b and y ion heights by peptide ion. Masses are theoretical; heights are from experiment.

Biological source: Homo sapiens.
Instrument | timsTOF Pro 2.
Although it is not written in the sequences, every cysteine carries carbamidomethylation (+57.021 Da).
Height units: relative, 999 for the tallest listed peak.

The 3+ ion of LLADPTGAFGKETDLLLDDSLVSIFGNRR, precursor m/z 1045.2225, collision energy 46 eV
413.239 172 b4
510.292 500 b5
574.830 890 y10²⁺
611.340 187 b6
632.344 780 y11²⁺
967.521 453 y17²⁺
1198.134 609 y21²⁺
1233.653 718 y22²⁺
1262.164 187 y23²⁺
1263.680 328 y11
1312.688 999 y24²⁺
1361.214 671 y25²⁺
1418.727 421 y26²⁺
1454.246 172 y27²⁺

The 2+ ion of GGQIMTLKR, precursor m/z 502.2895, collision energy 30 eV
303.214 153 y2
356.193 127 b4
416.298 396 y3
517.346 301 y4
648.386 999 y5
761.470 291 y6
889.529 122 y7

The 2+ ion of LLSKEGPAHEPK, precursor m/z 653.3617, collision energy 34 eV
227.175 999 b2
244.166 208 y2
678.357 562 y6
735.378 791 y7
864.421 520 y8
933.515 583 b9
1062.558 458 b10
1079.548 937 y10